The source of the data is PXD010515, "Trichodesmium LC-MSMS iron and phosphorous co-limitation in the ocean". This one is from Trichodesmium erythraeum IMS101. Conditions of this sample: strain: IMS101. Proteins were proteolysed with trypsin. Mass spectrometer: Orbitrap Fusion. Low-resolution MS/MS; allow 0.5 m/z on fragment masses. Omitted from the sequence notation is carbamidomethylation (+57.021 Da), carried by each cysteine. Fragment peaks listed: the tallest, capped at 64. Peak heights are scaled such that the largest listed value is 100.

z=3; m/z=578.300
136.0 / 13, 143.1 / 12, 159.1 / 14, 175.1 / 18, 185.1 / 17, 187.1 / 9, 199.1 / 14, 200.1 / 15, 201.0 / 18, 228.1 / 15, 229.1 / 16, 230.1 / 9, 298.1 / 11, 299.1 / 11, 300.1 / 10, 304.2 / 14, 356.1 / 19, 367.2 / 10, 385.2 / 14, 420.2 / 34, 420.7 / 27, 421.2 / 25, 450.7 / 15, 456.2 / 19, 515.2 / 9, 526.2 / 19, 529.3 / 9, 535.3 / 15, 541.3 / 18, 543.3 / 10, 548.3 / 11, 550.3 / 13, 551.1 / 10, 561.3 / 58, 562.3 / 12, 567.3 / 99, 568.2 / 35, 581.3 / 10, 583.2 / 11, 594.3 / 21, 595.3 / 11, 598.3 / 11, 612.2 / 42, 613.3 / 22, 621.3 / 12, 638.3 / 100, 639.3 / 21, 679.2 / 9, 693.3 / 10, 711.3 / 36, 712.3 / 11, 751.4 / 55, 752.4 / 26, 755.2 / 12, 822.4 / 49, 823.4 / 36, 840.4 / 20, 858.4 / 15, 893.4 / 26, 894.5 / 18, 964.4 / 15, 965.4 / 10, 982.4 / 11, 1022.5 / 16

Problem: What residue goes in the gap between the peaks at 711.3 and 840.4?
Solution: The spacing comes out at 129.1. That corresponds to glutamate (E), residue mass 129.0.

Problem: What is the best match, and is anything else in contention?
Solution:
1. QVSPEAVEAALAFGSTR, probability 0.99

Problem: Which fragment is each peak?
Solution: y_1 175.1 | a_2 200.1 | b_2 228.1 | b_3-NH3 298.1 | y_4 420.2 | b_8 2+ 420.7 | b_9 2+ 456.2 | b_5 541.3 | b_11 2+ 548.3 | y_5-NH3 550.3 | y_11 2+ 561.3 | y_5 567.3 | y_5 isotope 568.2 | b_6-H2O 594.3 | b_6 612.2 | b_6 isotope 613.3 | y_6-NH3 621.3 | y_6 638.3 | y_6 isotope 639.3 | b_7-H2O 693.3 | b_7 711.3 | b_7 isotope 712.3 | y_7 751.4 | y_7 isotope 752.4 | y_8 822.4 | b_8 840.4 | y_9 893.4 | y_9 isotope 894.5 | b_10-H2O 964.4 | b_10-H2O isotope 965.4 | b_10 982.4 | y_10 1022.5

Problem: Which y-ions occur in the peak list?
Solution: y1, y4, y5, y6, y7, y8, y9, y10 and y11.

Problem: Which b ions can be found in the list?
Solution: b2, b5, b6, b7, b8, b9, b10 and b11.

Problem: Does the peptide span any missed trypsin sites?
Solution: The peptide contains none.

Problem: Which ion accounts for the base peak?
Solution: The ion y_6 accounts for m/z 638.3: the last 6 residues (AFGSTR), charge 1+.